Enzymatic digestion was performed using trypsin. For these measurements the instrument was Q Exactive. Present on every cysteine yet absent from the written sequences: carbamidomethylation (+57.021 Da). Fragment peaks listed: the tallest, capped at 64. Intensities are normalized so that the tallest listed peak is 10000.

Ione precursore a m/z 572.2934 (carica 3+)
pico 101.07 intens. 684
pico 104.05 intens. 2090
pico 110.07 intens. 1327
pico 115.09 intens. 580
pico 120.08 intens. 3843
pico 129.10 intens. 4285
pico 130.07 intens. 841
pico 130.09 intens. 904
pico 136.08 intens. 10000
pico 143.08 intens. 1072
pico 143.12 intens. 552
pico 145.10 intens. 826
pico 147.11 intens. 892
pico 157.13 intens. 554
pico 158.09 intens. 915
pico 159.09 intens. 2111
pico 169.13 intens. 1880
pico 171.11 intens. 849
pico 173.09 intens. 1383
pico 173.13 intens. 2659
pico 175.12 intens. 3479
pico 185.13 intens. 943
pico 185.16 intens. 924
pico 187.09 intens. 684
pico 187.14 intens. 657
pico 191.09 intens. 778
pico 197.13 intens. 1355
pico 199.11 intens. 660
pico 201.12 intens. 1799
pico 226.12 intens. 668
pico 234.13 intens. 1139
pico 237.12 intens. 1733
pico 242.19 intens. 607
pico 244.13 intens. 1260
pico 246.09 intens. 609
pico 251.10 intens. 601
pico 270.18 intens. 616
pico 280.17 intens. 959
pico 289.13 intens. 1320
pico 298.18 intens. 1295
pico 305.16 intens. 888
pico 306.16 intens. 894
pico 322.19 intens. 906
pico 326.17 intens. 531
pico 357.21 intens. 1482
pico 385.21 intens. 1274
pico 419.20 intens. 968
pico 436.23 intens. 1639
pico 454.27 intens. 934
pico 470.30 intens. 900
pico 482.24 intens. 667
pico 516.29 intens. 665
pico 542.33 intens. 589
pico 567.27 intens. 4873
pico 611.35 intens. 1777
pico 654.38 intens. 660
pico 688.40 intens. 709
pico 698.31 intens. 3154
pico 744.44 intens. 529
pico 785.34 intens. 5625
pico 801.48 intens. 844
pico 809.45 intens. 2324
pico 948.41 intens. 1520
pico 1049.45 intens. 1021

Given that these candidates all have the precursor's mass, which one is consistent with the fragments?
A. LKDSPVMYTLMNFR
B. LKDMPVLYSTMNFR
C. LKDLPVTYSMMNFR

C
The number of matched b and y ions is 6 for A, 6 for B and 11 for C.

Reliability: confident
Identified fragments: 104.05 [immonium M], 120.08 [immonium F], 136.08 [immonium Y], 158.09 [y1-NH3], 169.13 [PV-CO internal], 173.13 [VT-CO internal], 175.12 [y1], 197.13 [PV internal], 201.12 [VT internal], 242.19 [b2], 244.13 [KD internal], 246.09 [MN internal], 251.10 [YS internal], 280.17 [PVT-H2O internal], 298.18 [PVT internal], 305.16 [y2-NH3], 322.19 [y2], 326.17 [DLP internal], 357.21 [b3], 419.20 [y3-NH3], 436.23 [y3], 454.27 [KDLP internal], 470.30 [b4], 567.27 [y4], 698.31 [y5], 785.34 [y6], 948.41 [y7], 1049.45 [y8]